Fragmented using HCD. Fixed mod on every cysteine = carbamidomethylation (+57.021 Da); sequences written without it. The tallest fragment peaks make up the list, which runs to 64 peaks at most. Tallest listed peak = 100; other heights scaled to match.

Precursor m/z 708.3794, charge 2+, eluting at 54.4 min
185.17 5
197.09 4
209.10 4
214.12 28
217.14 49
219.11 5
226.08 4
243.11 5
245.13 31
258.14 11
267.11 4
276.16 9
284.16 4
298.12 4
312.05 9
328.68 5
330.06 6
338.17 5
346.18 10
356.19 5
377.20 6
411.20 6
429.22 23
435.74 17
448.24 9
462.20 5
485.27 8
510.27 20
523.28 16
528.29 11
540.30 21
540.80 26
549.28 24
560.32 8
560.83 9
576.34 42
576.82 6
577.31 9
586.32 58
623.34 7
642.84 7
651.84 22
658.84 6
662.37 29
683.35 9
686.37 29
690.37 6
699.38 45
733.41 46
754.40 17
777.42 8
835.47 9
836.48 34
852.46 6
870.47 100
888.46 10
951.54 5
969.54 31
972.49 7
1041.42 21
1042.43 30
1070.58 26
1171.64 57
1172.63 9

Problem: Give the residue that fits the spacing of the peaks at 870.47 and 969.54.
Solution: That is a gap of 99.07, so it matches valine (V) (residue mass 99.07).

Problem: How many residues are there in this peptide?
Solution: Residue count: 13.

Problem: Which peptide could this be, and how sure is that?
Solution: LMTTVHAITATQ[Deamidated]K
Probability: 99%

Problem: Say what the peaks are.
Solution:
209.10	internal HA
217.14	a2
245.13	b2
258.14	y2-H2O
276.16	y2
346.18	b3
377.20	y3
429.22	b4-H2O
435.74	y8++
448.24	y4
485.27	y9++
528.29	b5-H2O
549.28	y5
577.31	y11-H2O++
586.32	y11++
642.84	y12-H2O++
651.84	y12++
662.37	y6
683.35	b6
699.38	p-H2O++
733.41	y7
754.40	b7
852.46	y8-H2O
870.47	y8
951.54	y9-H2O
969.54	y9
1070.58	y10
1171.64	y11

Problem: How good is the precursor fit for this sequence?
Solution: Against the calculated m/z of 708.3818, the error is -3.4 ppm.

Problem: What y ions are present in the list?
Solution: y2, y3, y4, y5, y6, y7, y8, y9, y10, y11 and y12.